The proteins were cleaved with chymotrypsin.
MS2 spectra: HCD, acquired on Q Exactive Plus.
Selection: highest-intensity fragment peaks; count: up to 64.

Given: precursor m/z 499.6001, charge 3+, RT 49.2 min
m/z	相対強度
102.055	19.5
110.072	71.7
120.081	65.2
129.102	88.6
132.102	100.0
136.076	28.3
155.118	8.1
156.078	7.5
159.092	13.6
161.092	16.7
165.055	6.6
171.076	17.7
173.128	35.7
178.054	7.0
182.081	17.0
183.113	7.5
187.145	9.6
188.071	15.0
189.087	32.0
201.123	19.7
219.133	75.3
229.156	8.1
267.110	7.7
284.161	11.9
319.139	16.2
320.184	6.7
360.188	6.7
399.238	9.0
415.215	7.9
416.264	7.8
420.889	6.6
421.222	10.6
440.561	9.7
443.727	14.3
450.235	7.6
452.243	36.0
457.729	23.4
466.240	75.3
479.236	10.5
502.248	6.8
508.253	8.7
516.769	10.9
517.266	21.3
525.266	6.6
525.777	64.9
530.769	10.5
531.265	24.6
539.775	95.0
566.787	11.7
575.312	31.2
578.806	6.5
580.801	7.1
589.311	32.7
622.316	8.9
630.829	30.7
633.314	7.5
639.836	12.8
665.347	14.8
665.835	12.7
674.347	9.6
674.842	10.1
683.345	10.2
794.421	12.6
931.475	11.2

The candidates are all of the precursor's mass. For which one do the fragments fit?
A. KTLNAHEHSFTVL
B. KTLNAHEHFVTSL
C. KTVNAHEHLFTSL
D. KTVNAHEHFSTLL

B

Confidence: confident
Peaks accounted for: 132.102 is y1 | 219.133 is y2 | 320.184 is y3 | 794.421 is b7 | 931.475 is b8 | 466.240 is b8 2+ | 539.775 is b9 2+ | 589.311 is b10 2+ | 639.836 is b11 2+ | 683.345 is b12 2+ | 201.123 is y2-H2O | 457.729 is b8-NH3 2+ | 530.769 is b9-H2O 2+ | 531.265 is b9-NH3 2+ | 580.801 is b10-NH3 2+ | 630.829 is b11-H2O 2+ | 674.347 is b12-H2O 2+ | 674.842 is b12-NH3 2+ | 161.092 is internal TS-CO | 171.076 is internal TS-H2O | 189.087 is internal TS | 267.110 is internal HE | 102.055 is immonium E | 110.072 is immonium H | 120.081 is immonium F